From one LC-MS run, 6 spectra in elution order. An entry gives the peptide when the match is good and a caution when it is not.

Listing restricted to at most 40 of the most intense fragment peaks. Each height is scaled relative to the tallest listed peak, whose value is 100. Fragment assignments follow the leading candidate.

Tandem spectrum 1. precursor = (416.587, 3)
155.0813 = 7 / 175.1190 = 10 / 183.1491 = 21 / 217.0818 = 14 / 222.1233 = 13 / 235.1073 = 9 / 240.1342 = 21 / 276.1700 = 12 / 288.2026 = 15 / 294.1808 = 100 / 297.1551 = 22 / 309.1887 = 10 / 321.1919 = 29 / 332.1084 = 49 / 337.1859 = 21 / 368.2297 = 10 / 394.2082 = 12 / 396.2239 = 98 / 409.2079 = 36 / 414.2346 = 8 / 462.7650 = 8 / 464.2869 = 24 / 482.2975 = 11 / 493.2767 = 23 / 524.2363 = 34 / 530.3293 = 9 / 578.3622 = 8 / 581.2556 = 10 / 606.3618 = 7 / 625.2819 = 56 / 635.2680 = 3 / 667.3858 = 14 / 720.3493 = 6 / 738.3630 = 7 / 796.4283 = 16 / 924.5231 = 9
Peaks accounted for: 175.1190 y1 | 183.1491 a2 | 288.2026 y2 | 462.7650 y7++ | 530.3293 y4 | 667.3858 y5 | 796.4283 y6 | 924.5231 y7
ID: PLIKEHIELR - 90%

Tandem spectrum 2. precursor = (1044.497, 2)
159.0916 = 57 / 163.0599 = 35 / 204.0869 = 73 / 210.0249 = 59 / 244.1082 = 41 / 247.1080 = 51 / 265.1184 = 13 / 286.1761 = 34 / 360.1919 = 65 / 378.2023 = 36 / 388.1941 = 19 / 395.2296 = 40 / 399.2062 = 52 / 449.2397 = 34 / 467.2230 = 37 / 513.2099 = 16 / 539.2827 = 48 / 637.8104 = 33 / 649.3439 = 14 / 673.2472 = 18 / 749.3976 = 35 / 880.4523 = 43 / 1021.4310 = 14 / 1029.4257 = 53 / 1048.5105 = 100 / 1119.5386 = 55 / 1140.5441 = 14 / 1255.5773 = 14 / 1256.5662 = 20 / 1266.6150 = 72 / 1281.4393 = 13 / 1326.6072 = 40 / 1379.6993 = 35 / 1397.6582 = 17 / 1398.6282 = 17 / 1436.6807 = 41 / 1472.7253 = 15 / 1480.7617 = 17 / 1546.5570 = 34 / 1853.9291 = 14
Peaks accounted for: 360.1919 internal YTL-H2O | 378.2023 internal YTL | 467.2230 y9-H2O++ | 749.3976 y7 | 1048.5105 y10 | 1119.5386 y11 | 1266.6150 y12 | 1379.6993 y13 | 1480.7617 y14
ID: QEGEYTLFAPSDEAFAGVR picked at isotope +1 - 90%

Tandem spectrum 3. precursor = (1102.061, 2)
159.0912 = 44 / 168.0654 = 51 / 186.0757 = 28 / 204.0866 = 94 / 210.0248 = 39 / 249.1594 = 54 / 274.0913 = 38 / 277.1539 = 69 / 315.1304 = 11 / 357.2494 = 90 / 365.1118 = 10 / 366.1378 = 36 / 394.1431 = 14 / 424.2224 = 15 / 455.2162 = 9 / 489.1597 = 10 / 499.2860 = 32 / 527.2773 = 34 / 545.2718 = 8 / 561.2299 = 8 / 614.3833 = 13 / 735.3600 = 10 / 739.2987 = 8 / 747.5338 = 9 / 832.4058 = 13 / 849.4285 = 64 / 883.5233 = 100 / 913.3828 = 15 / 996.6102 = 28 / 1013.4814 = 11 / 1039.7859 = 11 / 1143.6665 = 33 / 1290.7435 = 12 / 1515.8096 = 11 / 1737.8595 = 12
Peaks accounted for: 249.1594 a2 | 277.1539 b2 | 357.2494 y3 | 394.1431 internal FMD | 424.2224 b3 | 614.3833 y6 | 883.5233 y9 | 913.3828 b7 | 996.6102 y10 | 1143.6665 y11 | 1290.7435 y12 | 1515.8096 y14-H2O
ID: YIFMDNEFFLPTATGVPLK - 90%

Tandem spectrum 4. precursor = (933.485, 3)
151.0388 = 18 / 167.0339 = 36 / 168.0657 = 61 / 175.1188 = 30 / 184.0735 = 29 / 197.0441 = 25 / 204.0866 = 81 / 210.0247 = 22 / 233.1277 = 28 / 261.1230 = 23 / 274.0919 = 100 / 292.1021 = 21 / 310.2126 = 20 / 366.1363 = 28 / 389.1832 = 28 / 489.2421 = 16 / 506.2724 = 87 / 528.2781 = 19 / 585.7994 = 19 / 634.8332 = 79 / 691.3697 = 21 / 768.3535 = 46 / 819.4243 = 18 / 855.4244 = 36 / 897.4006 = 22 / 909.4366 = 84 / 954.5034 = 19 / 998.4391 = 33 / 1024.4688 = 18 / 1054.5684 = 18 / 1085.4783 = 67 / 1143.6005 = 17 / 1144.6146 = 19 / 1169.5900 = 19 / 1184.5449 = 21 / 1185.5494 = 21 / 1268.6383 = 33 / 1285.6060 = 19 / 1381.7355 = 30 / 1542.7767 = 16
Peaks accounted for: 175.1188 y1 | 489.2421 y4-NH3 | 506.2724 y4 | 528.2781 b10++ | 634.8332 b12++ | 691.3697 b13++ | 855.4244 b8 | 954.5034 b9 | 1169.5900 b11 | 1268.6383 b12 | 1381.7355 b13
ID: RLEVGGQDVTNVLLTVSTEM[+15.9949]MPSFR picked at isotope +3 - 55% / RLEVGGQDVTNVLLTVSTEMM[+15.9949]PSFR picked at isotope +3 - 35%
The fragments leave the site open.

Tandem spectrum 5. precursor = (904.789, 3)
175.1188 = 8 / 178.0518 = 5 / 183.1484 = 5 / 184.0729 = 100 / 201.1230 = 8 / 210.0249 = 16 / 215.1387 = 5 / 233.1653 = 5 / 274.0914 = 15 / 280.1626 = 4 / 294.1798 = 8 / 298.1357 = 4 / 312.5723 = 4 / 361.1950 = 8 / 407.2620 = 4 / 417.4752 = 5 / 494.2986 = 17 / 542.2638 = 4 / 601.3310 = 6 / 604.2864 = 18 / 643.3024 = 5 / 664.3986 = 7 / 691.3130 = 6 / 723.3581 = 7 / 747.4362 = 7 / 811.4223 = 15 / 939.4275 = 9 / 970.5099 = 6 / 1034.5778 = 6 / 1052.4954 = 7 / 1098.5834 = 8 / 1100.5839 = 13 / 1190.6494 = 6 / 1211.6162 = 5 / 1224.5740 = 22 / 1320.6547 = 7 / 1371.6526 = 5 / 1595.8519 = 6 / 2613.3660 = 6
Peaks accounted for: 294.1798 y2 | 407.2620 y3 | 494.2986 y4 | 604.2864 b5 | 664.3986 y6 | 691.3130 b6 | 747.4362 y7-CH4SO | 811.4223 y7 | 939.4275 b8 | 1034.5778 y10-CH4SO | 1052.4954 b19++ | 1098.5834 y10 | 1224.5740 b11 | 1371.6526 b12
ID: GVYHFSFTIGDFLQSTVM[+15.9949]GLSLFK picked at isotope +2 - 80% / GVYHFSFTIGDFLQ[+0.9840]STVM[+15.9949]GLSLFK picked at isotope +1 - 15%
Deamidation and a 13C precursor both add about 1 Da.

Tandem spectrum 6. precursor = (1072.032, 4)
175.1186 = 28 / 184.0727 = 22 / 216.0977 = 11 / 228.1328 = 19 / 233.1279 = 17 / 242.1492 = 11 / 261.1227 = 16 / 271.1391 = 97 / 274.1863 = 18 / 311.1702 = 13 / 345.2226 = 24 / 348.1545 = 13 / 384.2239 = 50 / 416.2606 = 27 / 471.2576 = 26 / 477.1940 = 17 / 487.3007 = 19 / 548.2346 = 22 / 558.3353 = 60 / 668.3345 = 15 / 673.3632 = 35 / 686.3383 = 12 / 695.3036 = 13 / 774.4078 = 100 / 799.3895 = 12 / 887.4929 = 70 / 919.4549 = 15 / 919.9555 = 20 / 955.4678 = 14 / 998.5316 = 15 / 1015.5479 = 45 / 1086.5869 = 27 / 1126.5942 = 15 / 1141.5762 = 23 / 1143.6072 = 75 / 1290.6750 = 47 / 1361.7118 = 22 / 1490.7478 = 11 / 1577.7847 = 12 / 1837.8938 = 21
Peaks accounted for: 175.1186 y1 | 216.0977 internal SQ | 228.1328 internal NL | 233.1279 internal PY-CO | 242.1492 internal QL | 261.1227 internal PY | 271.1391 b2 | 274.1863 y2 | 345.2226 y3 | 348.1545 internal PYS | 384.2239 b3 | 416.2606 y4 | 471.2576 b4 | 477.1940 internal PYSE | 487.3007 y5 | 548.2346 internal PYSEA | 558.3353 y6 | 668.3345 b6-H2O | 673.3632 y7 | 686.3383 b6 | 695.3036 internal PYSEAF | 774.4078 y8 | 887.4929 y9 | 919.4549 y18++ | 919.9555 y18++ M+1 | 998.5316 y10-NH3 | 1015.5479 y10 | 1086.5869 y11 | 1141.5762 b10 | 1143.6072 y12 | 1290.6750 y13 | 1361.7118 y14 | 1490.7478 y15 | 1577.7847 y16 | 1837.8938 y18
ID: [+43.0058]-VQLSQSLDNLQQYAQTTSQSLAPYSEAFGAQLTDAAAAVR - 85%

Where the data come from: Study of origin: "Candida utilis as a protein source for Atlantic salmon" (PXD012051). Source organism: Salmo salar. Peptides were generated by digestion with trypsin. Source instrument: Q Exactive.